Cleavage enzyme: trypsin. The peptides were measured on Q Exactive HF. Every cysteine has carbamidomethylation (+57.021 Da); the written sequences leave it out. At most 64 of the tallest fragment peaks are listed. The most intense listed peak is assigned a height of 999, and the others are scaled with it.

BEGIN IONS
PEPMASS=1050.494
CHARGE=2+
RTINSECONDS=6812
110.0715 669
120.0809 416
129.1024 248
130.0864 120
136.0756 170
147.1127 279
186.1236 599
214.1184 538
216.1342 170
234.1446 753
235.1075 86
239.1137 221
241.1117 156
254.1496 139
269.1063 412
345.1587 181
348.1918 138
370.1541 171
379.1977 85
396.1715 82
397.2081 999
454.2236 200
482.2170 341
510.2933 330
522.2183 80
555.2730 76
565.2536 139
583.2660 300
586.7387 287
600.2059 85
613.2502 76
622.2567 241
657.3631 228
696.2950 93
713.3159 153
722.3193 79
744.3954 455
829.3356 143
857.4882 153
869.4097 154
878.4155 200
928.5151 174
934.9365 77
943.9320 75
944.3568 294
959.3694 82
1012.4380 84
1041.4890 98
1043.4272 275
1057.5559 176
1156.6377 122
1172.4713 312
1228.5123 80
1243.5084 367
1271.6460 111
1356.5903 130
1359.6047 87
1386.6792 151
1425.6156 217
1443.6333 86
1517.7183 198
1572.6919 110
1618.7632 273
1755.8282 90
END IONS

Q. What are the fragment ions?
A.
147.1127,y1+
234.1446,y2+
397.2081,y3+
510.2933,y4+
657.3631,y5+
744.3954,y6+
928.5151,y8+
1057.5559,y9+
1271.6460,y11+
1386.6792,y12+
1517.7183,y13+
1618.7632,y14+
1755.8282,y15+
878.4155,y15++
943.9320,y16++
214.1184,b2+
345.1587,b3+
482.2170,b4+
583.2660,b5+
829.3356,b7+
944.3568,b8+
1043.4272,b9+
522.2183,b9++
1172.4713,b10+
586.7387,b10++
1243.5084,b11+
622.2567,b11++
1356.5903,b12+
1443.6333,b13+
722.3193,b13++
129.1024,y1-H2O+
130.0864,y1-NH3+
216.1342,y2-H2O+
379.1977,y3-H2O+
869.4097,y15-H2O++
934.9365,y16-H2O++
565.2536,b5-H2O+
696.2950,b6-H2O+
613.2502,b11-H2O++
1425.6156,b13-H2O+
713.3159,b13-H2O++
1572.6919,b14-H2O+
186.1236,a2+
454.2236,a4+
555.2730,a5+
1041.4890,prec-H2O++
235.1075,internal SF
239.1137,internal HT
241.1117,internal MH-CO
269.1063,internal MH
348.1918,internal LSF
370.1541,internal MHT
110.0715,imm H
120.0809,imm F
136.0756,imm Y

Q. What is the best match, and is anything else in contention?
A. {"NVMHTMDDVEALSFIYSK": "near certain, 99%"}

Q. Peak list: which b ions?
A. b2, b3, b4, b5, b7, b8, b9, b10, b11, b12 and b13.

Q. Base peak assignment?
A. m/z 397.2081 is due to y3+, that is, the last 3 residues (YSK), charge 1+.

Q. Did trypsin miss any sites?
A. No.